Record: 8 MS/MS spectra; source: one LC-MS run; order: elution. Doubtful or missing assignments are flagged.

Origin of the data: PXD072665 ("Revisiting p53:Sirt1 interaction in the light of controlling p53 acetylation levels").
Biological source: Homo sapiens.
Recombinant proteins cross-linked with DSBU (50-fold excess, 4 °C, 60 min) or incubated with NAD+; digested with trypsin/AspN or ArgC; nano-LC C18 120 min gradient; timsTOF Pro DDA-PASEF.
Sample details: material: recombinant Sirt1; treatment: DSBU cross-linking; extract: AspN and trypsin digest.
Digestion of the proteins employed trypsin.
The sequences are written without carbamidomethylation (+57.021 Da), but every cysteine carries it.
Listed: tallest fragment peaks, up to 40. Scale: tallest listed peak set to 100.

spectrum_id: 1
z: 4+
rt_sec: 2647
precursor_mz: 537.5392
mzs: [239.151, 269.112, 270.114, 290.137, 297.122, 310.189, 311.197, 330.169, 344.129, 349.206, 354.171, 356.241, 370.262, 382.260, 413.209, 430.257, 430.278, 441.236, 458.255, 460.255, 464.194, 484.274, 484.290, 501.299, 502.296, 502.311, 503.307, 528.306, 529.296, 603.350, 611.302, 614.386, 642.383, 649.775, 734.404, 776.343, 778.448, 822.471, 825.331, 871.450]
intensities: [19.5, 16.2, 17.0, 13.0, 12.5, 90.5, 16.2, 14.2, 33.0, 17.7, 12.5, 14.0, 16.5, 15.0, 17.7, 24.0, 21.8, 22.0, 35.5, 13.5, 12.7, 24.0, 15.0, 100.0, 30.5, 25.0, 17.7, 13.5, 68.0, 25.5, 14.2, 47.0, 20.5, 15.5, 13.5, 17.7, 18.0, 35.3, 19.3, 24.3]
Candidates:
#1 VRAMAIYKQSQHMTEVVR - very likely
Modifications: none | Elemental formula: C92H155N29O26S2 | From protein: Cellular tumor antigen p53 (TP53, P04637) | Protein positions: 157-174 | Stretches of unproven order: V1-M4, Y7-Q11, E15-R18
Fragment annotation:
239.151	b2-NH3+
310.189	b3-NH3+
330.169	internal TEV
441.236	b4-NH3+
458.255	b4+
484.290	y4-H2O+
501.299	a5+
502.296	y4+
529.296	b5+
603.350	y5+
614.386	a6+
642.383	b6+
734.404	y6+
871.450	y7+

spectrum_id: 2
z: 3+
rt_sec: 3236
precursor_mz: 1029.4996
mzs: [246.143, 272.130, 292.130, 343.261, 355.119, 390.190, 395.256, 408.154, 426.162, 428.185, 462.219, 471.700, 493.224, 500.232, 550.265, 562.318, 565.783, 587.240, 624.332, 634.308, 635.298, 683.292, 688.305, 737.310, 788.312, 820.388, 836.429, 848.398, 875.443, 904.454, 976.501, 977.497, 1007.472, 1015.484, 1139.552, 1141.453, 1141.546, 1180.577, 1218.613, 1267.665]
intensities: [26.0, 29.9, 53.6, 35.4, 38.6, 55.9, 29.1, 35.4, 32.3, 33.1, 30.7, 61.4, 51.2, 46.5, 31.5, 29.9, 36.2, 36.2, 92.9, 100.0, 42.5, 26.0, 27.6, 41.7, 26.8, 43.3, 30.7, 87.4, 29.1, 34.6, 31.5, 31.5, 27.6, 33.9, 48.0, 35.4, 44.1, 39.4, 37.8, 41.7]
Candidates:
#1 IIQCHGSFATASCLICKYKVDCEAVR - toss-up
Fragment annotation:
390.190	b7-NH3++
426.162	internal QCH
634.308	y5+
635.298	b5-NH3+
848.398	y7+
976.501	y8+
977.497	y16-H2O++
1139.552	y9+
1180.577	y20-H2O++
1218.613	b21-NH3++
1267.665	y10+

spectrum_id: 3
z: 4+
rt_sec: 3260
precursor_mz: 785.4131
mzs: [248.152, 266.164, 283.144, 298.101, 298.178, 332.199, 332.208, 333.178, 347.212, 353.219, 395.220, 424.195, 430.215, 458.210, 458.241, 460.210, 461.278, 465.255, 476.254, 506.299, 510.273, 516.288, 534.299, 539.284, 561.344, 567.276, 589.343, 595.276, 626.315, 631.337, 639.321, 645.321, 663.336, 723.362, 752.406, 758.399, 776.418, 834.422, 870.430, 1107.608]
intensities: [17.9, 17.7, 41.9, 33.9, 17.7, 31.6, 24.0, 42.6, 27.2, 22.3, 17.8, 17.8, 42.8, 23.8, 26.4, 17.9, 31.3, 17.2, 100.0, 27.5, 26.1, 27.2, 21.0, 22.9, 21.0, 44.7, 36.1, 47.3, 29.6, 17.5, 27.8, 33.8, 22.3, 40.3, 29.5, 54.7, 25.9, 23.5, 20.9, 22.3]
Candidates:
#1 FAKEIYPGQFQPSLCHKFIALSDKEGK - very likely
Modifications: only the fixed ones | Elemental formula: C145H220N36O40S | From protein: NAD-dependent protein deacetylase sirtuin-1 (SIRT1, Q96EB6) | Protein positions: 312-338 | Stretches of unproven order: F1-K3, P7-K17, F18-A20, S22-D23, E25-K27
Fragment annotation:
283.144	internal PGQ
298.178	internal PSL
332.199	internal FIA
333.178	y3+
347.212	b3+
430.215	internal PGQF
458.210	internal PSLC
458.241	b4-H2O+
460.210	internal SDKE
461.278	y4+
476.254	b4+
534.299	internal KEIY
539.284	internal LCHK
561.344	a5+
589.343	b5+
645.321	y6-H2O+
663.336	y6+
723.362	internal PSLCHK
752.406	b6+
758.399	y7-H2O+
776.418	y7+
1107.608	y10+

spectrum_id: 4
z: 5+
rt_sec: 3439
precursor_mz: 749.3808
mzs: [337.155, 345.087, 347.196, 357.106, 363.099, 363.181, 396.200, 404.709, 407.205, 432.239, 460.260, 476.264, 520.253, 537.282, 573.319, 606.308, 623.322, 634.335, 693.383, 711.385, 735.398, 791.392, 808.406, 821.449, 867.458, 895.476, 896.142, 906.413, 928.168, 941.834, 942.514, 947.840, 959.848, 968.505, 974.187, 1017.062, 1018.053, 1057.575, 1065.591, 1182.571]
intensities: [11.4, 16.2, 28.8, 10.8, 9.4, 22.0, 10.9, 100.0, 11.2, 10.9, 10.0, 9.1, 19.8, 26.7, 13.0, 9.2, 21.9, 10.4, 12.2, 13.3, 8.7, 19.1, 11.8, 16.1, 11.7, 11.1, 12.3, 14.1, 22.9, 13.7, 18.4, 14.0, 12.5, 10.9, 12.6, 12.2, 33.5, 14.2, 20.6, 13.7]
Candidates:
#1 CSDSDGLAPPQHLIRVEGNLRVEYLDDRNTFR - toss-up
Fragment annotation:
345.087	b3-H2O+
347.196	y5++
363.099	b3+
363.181	internal PQH
396.200	y6-NH3++
404.709	y6++
476.264	internal PQHL
520.253	y4-NH3+
537.282	y4+
573.319	internal PPQHL
623.322	y15+++
693.383	y5+
791.392	y6-NH3+
808.406	y6+
906.413	y7-NH3+
1182.571	y9-NH3+

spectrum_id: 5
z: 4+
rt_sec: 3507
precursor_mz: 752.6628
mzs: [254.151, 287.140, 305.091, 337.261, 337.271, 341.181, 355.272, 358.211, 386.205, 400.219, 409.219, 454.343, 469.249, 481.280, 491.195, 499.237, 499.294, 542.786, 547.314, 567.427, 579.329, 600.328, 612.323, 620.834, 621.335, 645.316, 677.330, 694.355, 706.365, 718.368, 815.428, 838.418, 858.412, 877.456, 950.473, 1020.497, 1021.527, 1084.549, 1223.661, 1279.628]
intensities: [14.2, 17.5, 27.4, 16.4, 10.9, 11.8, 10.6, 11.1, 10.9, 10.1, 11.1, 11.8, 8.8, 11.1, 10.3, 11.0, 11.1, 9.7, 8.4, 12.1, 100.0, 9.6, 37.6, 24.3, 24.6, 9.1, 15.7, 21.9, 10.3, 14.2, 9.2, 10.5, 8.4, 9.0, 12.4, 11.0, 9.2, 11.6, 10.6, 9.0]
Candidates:
#1 KIIVLTGAGVSVSCGIPDFRSRDGIYAR - very likely
Modifications: only the fixed ones | Elemental formula: C132H219N39O39S | From protein: NAD-dependent protein deacetylase sirtuin-1 (SIRT1, Q96EB6) | Protein positions: 255-282 | Stretches of unproven order: K1-I3, T6-D18, F19-R20, S21-R22, G24-I25, Y26-R28
Fragment annotation:
305.091	internal SCG
337.261	b3-H2O+
355.272	b3+
409.219	y3+
454.343	b4+
469.249	y8++
547.314	internal FRSR
567.427	b5+
579.329	y5+
612.323	y10-NH3++
620.834	y10++
621.335	y10++ 13C
677.330	y6-NH3+
694.355	y6+
718.368	y12-NH3++

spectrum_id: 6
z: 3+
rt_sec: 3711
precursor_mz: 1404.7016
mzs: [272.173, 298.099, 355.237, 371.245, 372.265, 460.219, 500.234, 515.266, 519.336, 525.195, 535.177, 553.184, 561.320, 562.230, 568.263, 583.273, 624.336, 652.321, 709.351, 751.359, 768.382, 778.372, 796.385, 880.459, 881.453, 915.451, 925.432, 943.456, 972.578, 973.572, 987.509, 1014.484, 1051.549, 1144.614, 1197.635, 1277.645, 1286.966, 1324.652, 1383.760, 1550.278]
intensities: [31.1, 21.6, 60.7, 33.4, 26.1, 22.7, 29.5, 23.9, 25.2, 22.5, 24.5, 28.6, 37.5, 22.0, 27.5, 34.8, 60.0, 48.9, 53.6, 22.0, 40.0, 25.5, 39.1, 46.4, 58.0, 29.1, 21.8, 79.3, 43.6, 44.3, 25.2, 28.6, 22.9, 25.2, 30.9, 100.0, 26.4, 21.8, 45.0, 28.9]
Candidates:
#1 IIQCHGSFATASCLICKYKVDCEAVRGDIFNQVVPR - very likely
Modifications: only the fixed ones | Elemental formula: C182H291N53O54S4 | From protein: NAD-dependent protein deacetylase sirtuin-1 (SIRT1, Q96EB6) | Protein positions: 359-394 | Stretches of unproven order: I1-Q3, T10-Y18, V20-D21, C22-R26, G27-D28, I29-V33, P35-R36
Fragment annotation:
272.173	y2+
298.099	internal CH
355.237	b3+
371.245	y3+
515.266	b4+
519.336	internal KYKV
624.336	a5+
652.321	b5+
709.351	b6+
778.372	b7-H2O+
796.385	b7+
880.459	y15++
925.432	b8-H2O+
943.456	b8+
972.578	y8+
987.509	y17++
1014.484	b9+
1051.549	y18++
1144.614	y10+

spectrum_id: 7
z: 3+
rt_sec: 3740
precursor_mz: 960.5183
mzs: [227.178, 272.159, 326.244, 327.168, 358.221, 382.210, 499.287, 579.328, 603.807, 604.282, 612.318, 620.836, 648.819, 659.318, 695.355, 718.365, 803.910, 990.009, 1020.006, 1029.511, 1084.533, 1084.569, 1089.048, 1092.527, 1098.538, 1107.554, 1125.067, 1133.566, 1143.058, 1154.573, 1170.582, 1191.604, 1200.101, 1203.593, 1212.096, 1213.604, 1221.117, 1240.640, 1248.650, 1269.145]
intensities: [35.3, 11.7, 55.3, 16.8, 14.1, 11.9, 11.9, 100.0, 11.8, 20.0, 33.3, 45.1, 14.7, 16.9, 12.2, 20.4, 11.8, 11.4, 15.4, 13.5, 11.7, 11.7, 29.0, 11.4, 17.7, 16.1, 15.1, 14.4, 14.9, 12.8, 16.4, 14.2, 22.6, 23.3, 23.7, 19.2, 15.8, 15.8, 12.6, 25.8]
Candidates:
#1 IIVLTGAGVSVSCGIPDFRSRDGIYAR - toss-up
Fragment annotation:
227.178	b2+
326.244	b3+
579.328	y5+
612.318	y10-NH3++
620.836	y10++
718.365	y12-NH3++
1020.006	y18-NH3++
1084.569	b21-H2O++
1133.566	y21-NH3++
1170.582	y22++
1212.096	y23-H2O++
1221.117	y23++
1240.640	y10+
1269.145	y24-NH3++

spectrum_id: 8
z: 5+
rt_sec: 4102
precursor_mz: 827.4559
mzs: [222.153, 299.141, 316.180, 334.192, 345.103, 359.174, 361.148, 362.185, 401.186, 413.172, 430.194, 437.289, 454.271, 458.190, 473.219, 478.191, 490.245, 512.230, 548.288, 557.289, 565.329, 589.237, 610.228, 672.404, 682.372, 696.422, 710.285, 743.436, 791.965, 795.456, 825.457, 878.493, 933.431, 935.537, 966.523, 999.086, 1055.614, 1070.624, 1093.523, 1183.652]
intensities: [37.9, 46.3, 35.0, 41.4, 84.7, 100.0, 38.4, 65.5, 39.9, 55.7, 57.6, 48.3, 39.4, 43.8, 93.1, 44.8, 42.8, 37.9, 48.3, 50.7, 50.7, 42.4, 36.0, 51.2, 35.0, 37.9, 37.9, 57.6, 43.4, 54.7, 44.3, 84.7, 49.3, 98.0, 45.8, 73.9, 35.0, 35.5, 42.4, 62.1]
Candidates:
#1 IITHPNFNGNTLDNDIMLIKLSSPATLNSRVATVSLPR - toss-up
Fragment annotation:
454.271	y4-H2O+
672.404	y6+
743.436	y7+
878.493	y17++
999.086	y19++
1055.614	y20++